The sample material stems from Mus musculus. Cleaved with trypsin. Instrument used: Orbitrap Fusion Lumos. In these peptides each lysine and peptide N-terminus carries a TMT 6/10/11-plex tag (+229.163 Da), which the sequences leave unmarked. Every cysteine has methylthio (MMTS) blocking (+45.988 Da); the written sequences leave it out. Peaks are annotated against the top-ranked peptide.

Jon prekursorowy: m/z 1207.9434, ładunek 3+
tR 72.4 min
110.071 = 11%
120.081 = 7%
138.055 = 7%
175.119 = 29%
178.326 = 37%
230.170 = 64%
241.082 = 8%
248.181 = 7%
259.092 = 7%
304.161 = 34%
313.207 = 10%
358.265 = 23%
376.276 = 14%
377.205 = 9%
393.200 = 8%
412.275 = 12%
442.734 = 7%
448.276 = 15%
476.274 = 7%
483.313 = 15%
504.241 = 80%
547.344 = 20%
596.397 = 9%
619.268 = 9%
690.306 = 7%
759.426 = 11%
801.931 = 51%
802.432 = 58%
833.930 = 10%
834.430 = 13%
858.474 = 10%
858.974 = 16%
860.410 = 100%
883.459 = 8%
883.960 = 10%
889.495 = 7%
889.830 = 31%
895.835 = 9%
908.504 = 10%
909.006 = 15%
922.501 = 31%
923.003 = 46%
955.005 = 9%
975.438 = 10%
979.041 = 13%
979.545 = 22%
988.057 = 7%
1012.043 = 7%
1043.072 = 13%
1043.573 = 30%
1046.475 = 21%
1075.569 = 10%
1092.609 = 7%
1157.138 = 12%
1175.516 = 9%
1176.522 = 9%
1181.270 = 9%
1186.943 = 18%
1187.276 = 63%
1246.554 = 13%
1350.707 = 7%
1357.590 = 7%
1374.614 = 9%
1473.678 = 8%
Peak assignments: 175.12 -> y1+ +R, 304.16 -> y2+ +E, 504.24 -> y4+ +AE, 619.27 -> y5+ +D, 690.31 -> y6+ +A, 860.41 -> y8+ +GL, 975.44 -> y9+ +D, 1046.48 -> y10+ +A, 1175.52 -> y11+ +E, 1246.55 -> y12+ +A, 1374.61 -> y13+ +Q, 1473.68 -> y14+ +V, 393.20 -> b1+ +M(diox), 833.93 -> b10++, 1357.59 -> y13-NH3+, 759.43 -> b5-CH4SO+, 230.17 -> intact tag, 834.43 -> b10++ 13C, 1176.52 -> y11+ 13C
Peptide: M(diox)VALM(ox)QEKNDLQLQVQAEADGLADAEER
Match probability: 90%
Mods: dioxidation on M1 and oxidation on M5 | Elemental formula: C145[13C]8H255N39[15N]2O55S2 | Cleavages seen: 14 of 27 | Residues the ladder does not order: V2-D10, L11-Q14, G21-L22, A25-E26